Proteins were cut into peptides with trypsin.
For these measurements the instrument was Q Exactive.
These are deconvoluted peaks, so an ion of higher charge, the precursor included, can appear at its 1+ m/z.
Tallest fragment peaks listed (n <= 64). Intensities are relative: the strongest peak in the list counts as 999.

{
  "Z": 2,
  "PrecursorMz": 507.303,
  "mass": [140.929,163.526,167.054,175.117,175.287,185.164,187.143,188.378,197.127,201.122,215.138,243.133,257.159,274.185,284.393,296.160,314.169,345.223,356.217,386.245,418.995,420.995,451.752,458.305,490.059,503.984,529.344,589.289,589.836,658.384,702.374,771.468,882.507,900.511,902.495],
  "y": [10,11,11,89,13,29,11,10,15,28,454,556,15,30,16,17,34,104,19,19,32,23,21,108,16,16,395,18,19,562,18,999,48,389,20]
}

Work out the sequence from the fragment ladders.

At charge 2+, a precursor m/z of 507.303 gives a neutral mass of 1012.591 Da.

y ladder as read from the C-terminus, with water plus a proton (19.018) as the base:
y1 175.117: +156.099 = R
y 529.344: +354.227 = residues not identified by this step
y 658.384: +129.040 = E
y 771.468: +113.084 = L/I
y 900.511: +129.043 = E
How far from the last y ion to MH+? 113.09 = L/I

b ions: N-terminus first, starting mass one proton (1.007):
b2 243.133: +242.126 = a gap that could be E + L/I, or K + N
b3 356.217: +113.084 = L/I

What the steps support is LELE[354.227 Da]R; they leave the rest open. L = Leu or Ile.

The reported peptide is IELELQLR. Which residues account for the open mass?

354.227 Da is LQL, whose residues add up to 354.227.
Whole peptide: calculated 1012.592 Da, measured 1012.591.

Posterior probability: 0.98
Fragment annotation:
ion	m/z
y1	175.12
a2	215.14
b2	243.13
b3	356.22
y4	529.34
y5	658.38
y6	771.47
y7-18	882.51
y7	900.51